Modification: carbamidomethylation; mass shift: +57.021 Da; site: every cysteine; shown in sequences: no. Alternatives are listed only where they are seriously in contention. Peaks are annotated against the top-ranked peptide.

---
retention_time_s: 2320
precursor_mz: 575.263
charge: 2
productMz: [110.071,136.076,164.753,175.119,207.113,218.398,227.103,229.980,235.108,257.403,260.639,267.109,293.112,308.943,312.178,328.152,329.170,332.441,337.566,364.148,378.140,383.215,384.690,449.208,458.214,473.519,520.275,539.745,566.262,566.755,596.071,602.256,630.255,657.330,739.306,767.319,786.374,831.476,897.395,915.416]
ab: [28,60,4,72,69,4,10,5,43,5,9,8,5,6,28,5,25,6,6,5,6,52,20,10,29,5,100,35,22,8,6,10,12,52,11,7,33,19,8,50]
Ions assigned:
- y1+, 175.119
- y2+, 312.178
- y3+, 383.215
- y4+, 520.275
- y4++, 260.639
- y5+, 657.330
- y5++, 329.170
- y6+, 786.374
- y7+, 915.416
- y7++, 458.214
- y8++, 539.745
- b2+, 235.108
- b3+, 364.148
- b5+, 630.255
- b6+, 767.319
- y6-H2O++, 384.690
- y7-H2O++, 449.208
- a2+, 207.113
- a5+, 602.256
- prec-H2O++, 566.262
- prec-NH3++, 566.755
- int EH, 267.109
- int YE, 293.112
- imm(H), 110.071
- imm(Y), 136.076
Candidate: AYEEHHAHR, 0.99
Modified residues: none
Matched intensity: 88%
Backbone bonds with an ion: 8 of 8
Species: Homo sapiens
Stretches of unproven order: none

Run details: The sample was sourced from Homo sapiens. The fragments were produced by HCD.